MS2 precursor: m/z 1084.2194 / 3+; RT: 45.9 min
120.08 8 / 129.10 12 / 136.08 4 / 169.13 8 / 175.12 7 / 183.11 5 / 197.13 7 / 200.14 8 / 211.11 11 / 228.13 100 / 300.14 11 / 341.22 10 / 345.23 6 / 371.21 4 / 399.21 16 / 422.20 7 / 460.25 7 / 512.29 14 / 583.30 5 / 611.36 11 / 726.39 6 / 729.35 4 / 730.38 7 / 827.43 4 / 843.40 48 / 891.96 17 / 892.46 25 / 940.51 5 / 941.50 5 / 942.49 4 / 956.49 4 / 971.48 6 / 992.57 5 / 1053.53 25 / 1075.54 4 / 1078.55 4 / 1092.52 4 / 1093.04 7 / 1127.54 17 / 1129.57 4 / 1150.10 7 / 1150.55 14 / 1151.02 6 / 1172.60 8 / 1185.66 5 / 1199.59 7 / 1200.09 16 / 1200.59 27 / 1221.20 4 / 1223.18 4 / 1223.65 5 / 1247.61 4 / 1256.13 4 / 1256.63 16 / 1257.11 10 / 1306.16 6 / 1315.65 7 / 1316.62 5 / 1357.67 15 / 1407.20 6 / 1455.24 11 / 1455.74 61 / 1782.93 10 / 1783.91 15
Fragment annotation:
y1: 175.12
y3: 345.23
y4: 460.25
y8: 843.40
y8 2+: 422.20
y9: 956.49
y10: 1053.53
y11: 1200.59
y12: 1315.65
y16: 1782.93
y16 2+: 891.96
y20 2+: 1093.04
y21 2+: 1150.55
y22 2+: 1200.09
y23 2+: 1256.63
y24 2+: 1306.16
y25 2+: 1357.67
y26 2+: 1407.20
y27 2+: 1455.74
b2: 228.13
b3: 341.22
y23-H2O 2+: 1247.61
b2-NH3: 211.11
a2: 200.14
p-NH3 3+: 1078.55
int. PV-CO: 169.13
int. PV: 197.13
int. PVCV: 399.21
int. PVCVL: 512.29
int. PVCVLV: 611.36
int. PKEIDF: 730.38
imm. F: 120.08
y16 2+ M+1: 892.46
What it could be:
1. LNIPVCVLVDTN[+0.9840]ADPKEIDFPIPGNDDAVR - 80%
Neutral mass: 3249.636 Da

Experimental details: Material from Akkermansia muciniphila ATCC BAA-835 was analysed. Sample details: strain: MucT (ATCC BAA-835); material: cells; medium: basal medium; treatment: vehicle control; time: 21 h. enzyme=trypsin. Fragmentation was carried out by HCD, with Orbitrap Exploris 480 as the instrument.